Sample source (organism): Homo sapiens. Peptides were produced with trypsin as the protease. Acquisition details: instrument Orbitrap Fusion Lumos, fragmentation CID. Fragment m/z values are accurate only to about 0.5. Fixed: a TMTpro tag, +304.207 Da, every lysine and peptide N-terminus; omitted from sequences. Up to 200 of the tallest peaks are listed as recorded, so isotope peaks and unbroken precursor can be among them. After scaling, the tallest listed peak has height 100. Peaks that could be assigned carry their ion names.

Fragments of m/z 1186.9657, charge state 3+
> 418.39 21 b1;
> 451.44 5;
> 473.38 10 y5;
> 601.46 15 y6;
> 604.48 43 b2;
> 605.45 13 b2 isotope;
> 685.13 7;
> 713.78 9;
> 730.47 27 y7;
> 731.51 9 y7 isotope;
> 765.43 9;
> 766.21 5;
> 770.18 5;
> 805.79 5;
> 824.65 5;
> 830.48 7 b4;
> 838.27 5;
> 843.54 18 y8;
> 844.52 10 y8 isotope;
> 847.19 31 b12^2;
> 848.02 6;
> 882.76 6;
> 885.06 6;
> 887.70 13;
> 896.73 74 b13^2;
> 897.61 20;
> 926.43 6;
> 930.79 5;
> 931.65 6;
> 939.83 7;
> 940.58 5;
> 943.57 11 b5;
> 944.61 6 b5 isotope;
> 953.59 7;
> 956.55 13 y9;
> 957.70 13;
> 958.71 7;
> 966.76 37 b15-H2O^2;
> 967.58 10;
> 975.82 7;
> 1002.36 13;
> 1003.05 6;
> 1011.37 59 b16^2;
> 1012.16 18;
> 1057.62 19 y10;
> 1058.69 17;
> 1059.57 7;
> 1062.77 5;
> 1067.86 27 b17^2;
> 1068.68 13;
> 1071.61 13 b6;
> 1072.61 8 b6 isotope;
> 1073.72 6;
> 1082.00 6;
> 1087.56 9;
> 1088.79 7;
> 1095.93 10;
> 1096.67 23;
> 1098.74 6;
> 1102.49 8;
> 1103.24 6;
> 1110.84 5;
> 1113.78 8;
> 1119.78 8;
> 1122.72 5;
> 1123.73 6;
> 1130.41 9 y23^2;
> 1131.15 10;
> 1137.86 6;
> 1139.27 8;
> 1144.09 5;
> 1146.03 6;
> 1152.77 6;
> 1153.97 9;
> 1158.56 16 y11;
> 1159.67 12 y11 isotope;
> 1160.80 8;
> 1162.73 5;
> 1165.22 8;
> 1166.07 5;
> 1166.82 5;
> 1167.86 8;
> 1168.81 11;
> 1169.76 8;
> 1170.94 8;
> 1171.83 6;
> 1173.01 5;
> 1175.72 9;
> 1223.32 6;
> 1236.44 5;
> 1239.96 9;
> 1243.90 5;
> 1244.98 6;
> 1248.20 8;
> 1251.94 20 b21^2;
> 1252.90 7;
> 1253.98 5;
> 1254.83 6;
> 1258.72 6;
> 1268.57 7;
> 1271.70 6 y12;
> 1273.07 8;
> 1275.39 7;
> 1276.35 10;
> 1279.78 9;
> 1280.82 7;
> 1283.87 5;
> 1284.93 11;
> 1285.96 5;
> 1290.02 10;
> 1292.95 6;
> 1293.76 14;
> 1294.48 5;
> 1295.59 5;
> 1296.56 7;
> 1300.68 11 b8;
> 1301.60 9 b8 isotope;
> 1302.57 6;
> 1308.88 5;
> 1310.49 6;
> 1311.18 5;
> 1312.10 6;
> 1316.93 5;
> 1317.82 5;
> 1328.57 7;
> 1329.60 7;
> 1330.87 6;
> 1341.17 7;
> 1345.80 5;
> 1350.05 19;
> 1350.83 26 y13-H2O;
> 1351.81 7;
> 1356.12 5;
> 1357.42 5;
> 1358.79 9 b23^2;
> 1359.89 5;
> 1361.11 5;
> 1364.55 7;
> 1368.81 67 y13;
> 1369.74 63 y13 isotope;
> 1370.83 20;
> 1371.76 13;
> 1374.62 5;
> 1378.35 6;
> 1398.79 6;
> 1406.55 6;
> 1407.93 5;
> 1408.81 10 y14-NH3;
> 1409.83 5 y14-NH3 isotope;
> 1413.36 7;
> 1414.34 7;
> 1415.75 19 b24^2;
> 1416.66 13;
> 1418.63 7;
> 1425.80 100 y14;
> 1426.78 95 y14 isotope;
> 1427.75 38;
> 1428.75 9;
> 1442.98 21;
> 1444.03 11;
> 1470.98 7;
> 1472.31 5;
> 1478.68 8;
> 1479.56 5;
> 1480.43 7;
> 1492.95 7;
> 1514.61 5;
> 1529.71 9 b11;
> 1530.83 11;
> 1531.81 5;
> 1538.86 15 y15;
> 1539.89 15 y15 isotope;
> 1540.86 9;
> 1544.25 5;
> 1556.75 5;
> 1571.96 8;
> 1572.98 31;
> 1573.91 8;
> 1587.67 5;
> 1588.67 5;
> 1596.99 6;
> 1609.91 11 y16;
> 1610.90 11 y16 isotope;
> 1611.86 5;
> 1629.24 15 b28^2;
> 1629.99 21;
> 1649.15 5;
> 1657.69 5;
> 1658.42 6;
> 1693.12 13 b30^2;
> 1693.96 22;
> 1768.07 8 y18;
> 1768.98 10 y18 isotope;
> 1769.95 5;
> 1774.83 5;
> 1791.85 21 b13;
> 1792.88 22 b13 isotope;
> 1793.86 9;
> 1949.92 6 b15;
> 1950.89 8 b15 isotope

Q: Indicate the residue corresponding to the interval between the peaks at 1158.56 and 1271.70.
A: The step is 113.14; leucine or isoleucine (L/I) has residue mass 113.08 and matches it.

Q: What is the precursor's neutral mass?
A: Applying (m/z − 1.00728) × 3 yields 3557.875 Da.

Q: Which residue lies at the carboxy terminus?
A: It is arginine (R).

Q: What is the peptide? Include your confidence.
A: LWPELQDNGGDYVSAALGPLTTLLEQGLGAR - 99%